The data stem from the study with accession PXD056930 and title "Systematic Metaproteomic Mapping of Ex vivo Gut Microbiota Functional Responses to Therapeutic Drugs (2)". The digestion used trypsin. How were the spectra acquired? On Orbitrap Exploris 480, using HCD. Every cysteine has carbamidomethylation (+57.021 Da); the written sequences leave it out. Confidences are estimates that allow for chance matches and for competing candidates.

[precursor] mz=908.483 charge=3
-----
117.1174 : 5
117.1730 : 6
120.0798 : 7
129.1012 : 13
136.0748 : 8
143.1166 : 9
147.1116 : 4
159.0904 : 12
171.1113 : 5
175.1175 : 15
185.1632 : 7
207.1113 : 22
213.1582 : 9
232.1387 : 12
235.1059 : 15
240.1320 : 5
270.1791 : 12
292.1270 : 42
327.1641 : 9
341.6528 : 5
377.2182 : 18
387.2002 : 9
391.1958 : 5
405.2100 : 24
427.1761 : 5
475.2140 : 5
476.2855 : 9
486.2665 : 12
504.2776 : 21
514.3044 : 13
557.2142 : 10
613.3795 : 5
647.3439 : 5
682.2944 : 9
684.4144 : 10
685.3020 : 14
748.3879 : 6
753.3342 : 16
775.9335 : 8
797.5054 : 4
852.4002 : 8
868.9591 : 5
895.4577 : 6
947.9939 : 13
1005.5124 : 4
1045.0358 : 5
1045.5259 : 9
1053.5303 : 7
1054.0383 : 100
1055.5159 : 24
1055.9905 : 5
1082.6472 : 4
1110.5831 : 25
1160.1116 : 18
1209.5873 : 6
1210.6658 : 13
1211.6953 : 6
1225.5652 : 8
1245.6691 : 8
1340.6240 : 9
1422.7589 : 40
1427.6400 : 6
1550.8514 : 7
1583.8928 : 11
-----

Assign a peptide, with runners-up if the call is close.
{"SFGIVIPDSAGEKPDQGEVIAVGPGKR": "near certain, 99%"}

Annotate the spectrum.
y21(2+): 1054.04
b3: 292.13
y14: 1422.76
y22(2+): 1110.58
b4: 405.21
a2: 207.11
b5: 504.28
a4: 377.22
y23(2+): 1160.11
b2: 235.11
y1: 175.12
y5: 514.30
y19(2+): 947.99
y12: 1210.67
int. GIV: 270.18
b5-H2O: 486.27
y7: 684.41
int. PDSAGE: 557.21
int. GI-CO: 143.12
a5: 476.29
y21-NH3(2+): 1045.53
int. IV: 213.16
b4-H2O: 387.20
y15(2+): 775.93
immonium F: 120.08
int. IV-CO: 185.16
y15: 1550.85
int. GI: 171.11
y21-H2O(2+): 1045.04
y17(2+): 868.96
y6: 613.38
y8: 797.51
y20(2+): 1005.51